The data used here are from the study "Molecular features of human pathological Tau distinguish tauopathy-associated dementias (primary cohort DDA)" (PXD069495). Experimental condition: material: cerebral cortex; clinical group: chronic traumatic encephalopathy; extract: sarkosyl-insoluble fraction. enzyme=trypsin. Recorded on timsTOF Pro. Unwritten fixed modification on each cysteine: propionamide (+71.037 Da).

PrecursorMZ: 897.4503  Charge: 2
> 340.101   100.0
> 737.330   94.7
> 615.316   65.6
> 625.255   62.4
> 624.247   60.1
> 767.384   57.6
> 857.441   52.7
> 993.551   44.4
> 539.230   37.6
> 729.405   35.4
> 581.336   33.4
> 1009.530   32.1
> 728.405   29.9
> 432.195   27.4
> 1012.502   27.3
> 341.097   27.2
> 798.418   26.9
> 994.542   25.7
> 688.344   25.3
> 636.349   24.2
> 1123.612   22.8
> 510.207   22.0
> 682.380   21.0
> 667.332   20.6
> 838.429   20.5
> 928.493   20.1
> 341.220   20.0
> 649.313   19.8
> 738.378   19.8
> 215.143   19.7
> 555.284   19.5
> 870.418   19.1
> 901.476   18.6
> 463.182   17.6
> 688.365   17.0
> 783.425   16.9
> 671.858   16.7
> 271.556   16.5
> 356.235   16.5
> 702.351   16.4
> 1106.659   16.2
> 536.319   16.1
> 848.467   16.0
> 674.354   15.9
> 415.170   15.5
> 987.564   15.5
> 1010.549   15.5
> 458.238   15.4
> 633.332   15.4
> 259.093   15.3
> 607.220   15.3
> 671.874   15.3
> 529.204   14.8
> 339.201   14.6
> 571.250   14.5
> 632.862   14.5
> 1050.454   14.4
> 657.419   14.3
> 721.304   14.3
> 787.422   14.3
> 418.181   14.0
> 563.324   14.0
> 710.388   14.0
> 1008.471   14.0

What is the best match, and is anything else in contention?
EIPQLFESLLNGLM[Oxidation]C - 99%

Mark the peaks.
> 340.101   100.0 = y2
> 737.330   94.7 = y6
> 615.316   65.6 = int(PQLFE)
> 625.255   62.4 = ?
> 624.247   60.1 = y5
> 767.384   57.6 = ?
> 857.441   52.7 = b7
> 993.551   44.4 = ?
> 539.230   37.6 = ?
> 729.405   35.4 = ?
> 581.336   33.4 = b5
> 1009.530   32.1 = ?
> 728.405   29.9 = b6
> 432.195   27.4 = int(NGLM[Oxidation])
> 1012.502   27.3 = ?
> 341.097   27.2 = ?
> 798.418   26.9 = ?
> 994.542   25.7 = ?
> 688.344   25.3 = ?
> 636.349   24.2 = ?
> 1123.612   22.8 = ?
> 510.207   22.0 = y4
> 682.380   21.0 = ?
> 667.332   20.6 = ?
> 838.429   20.5 = ?
> 928.493   20.1 = ?
> 341.220   20.0 = int(LLN)
> 649.313   19.8 = ?
> 738.378   19.8 = ?
> 215.143   19.7 = ?
> 555.284   19.5 = ?
> 870.418   19.1 = ?
> 901.476   18.6 = ?
> 463.182   17.6 = ?
> 688.365   17.0 = ?
> 783.425   16.9 = ?
> 671.858   16.7 = ?
> 271.556   16.5 = ?
> 356.235   16.5 = ?
> 702.351   16.4 = int(PQLFES)
> 1106.659   16.2 = ?
> 536.319   16.1 = ?
> 848.467   16.0 = ?
> 674.354   15.9 = ?
> 415.170   15.5 = ?
> 987.564   15.5 = ?
> 1010.549   15.5 = ?
> 458.238   15.4 = ?
> 633.332   15.4 = ?
> 259.093   15.3 = ?
> 607.220   15.3 = y5-NH3
> 671.874   15.3 = ?
> 529.204   14.8 = ?
> 339.201   14.6 = int(IPQ)
> 571.250   14.5 = ?
> 632.862   14.5 = ?
> 1050.454   14.4 = ?
> 657.419   14.3 = ?
> 721.304   14.3 = ?
> 787.422   14.3 = ?
> 418.181   14.0 = ?
> 563.324   14.0 = b5-H2O
> 710.388   14.0 = b6-H2O
> 1008.471   14.0 = ?

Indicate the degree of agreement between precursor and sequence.
A theoretical m/z of 897.4442 puts the error at +6.7 ppm.

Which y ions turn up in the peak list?
y2, y4, y5 and y6.

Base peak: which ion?
The peak at m/z 340.101 belongs to y2, i.e. the last 2 residues (MC), charge 1+.

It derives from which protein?
Adenylate kinase isoenzyme 5 (AK5, Q9Y6K8), residues 14 to 28.